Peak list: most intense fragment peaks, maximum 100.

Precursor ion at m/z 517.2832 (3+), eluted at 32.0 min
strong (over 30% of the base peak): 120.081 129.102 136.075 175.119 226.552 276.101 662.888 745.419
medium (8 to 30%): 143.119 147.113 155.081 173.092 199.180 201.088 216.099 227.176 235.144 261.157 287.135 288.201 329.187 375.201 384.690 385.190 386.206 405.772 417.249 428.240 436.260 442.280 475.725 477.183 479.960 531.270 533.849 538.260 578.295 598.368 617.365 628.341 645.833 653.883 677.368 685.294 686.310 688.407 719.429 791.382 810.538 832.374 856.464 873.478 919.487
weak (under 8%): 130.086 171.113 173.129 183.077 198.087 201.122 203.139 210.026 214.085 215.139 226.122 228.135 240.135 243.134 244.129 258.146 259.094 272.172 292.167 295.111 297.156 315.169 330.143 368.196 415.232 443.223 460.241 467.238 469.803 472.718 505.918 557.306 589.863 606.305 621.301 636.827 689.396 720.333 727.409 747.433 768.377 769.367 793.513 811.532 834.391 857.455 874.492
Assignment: YKSGAAVQGATVELR, probability 99%
Formula: C67H112N20O22
Theoretical neutral mass: 1548.8260 Da
Explained intensity: 25%
Backbone bonds with an ion: 9 of 14
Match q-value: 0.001
From protein: Uncharacterized protein (Ferpe_1343, H9UD27)
Taxon: Fervidobacterium pennivorans
Neutral mass: 1548.828 Da
Identified fragments:
y7	745.419
imm. Y	136.075
y1	175.119
b6	578.295
y5	617.365
y2	288.201
y8	873.478
int(SGAA)	287.135
y3	417.249
y8-17	856.464
int(SGA)	216.099
b7	677.368
y6	688.407
y8-18^2	428.240
int(SGA-18)	198.087
b10^2	467.238
y7-18	727.409
b2	292.167

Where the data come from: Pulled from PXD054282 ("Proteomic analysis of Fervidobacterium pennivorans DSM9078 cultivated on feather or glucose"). This one is from Fervidobacterium pennivorans DSM 9078. Sample details: strain: DSM 9078; genome: CP003260. The peptides come from proteins digested with trypsin. MS instrument: Orbitrap Exploris 480.